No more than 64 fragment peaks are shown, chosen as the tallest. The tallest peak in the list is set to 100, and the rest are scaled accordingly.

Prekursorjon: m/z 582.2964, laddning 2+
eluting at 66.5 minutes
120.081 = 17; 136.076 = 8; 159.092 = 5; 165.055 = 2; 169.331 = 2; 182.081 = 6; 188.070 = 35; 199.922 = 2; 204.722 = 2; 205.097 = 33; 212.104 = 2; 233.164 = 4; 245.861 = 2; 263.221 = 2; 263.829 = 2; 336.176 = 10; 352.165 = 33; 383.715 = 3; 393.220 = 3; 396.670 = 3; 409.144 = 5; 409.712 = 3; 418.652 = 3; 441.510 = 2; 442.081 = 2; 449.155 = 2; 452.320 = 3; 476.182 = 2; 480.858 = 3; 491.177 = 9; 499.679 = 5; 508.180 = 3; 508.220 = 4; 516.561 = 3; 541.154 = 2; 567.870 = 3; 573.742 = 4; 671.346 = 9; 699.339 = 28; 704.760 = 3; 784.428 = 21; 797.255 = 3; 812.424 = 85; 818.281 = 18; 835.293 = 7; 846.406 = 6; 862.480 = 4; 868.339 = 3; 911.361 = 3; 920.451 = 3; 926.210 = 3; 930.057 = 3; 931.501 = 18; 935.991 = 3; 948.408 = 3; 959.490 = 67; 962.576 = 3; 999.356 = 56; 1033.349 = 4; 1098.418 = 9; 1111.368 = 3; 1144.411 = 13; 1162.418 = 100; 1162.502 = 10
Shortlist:
1. GEDRQIIFW, fairly high, 95%
Chemical formula: C54H78N14O15
Monoisotopic mass: 1162.5771 Da
Mass error: +1.0 ppm
Bond coverage: 3 of 8
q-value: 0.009
Neutral mass: 1162.578 Da
Peak assignments: imm(F) 120.081 | imm(W) 159.092 | y1 205.097 | y2 352.165 | a6 671.346 | b6 699.339 | a7 784.428 | b7 812.424 | a8 931.501 | b8 959.490

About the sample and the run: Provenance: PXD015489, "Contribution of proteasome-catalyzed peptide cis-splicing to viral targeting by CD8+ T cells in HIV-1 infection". Organism(s): Homo sapiens. Sample details: strain: C8166; material: T cell line cells; treatment: HIV-1 IIIB infection; extract: HLA class I-bound peptides (W6/32 immunoprecipitation). Enzyme: none (no digestion step). Which instrument? Orbitrap Fusion Lumos.